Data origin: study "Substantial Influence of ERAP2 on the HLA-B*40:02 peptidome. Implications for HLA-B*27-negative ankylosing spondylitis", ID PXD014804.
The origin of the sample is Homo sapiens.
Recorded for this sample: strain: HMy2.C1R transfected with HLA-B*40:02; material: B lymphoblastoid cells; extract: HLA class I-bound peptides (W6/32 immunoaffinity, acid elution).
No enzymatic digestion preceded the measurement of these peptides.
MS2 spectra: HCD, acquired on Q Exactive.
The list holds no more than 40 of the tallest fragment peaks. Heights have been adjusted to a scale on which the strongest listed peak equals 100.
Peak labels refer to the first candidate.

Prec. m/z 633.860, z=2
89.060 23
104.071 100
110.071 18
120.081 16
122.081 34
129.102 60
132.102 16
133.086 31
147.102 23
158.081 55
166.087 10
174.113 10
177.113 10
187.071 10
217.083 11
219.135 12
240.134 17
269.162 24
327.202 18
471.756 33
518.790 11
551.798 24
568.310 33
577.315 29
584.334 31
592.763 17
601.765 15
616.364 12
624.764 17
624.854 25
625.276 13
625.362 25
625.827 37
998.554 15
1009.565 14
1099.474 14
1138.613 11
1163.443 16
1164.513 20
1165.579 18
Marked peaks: 132.102: y1 +L | 269.162: y2 +H | 1009.565: y8 | 1138.613: y9 +E | 998.554: b8 | 568.310: b9++ +H | 240.134: b2-H2O | 624.854: precursor-H2O++ | 110.071: immonium H
ID: KELEKQIEHL
Confidence: highly likely, 90%
Mods: none
Calculated mass: 1265.6980 Da
Explained intensity: 19%
Cleavages seen: 4 of 9
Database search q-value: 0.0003
From protein: Microtubule-actin cross-linking factor 1, isoforms 1/2/3/4/5 (MACF1, Q9UPN3)
Position in protein: 4360-4369
Taxon: Homo sapiens
Precursor neutral mass: 1265.705 Da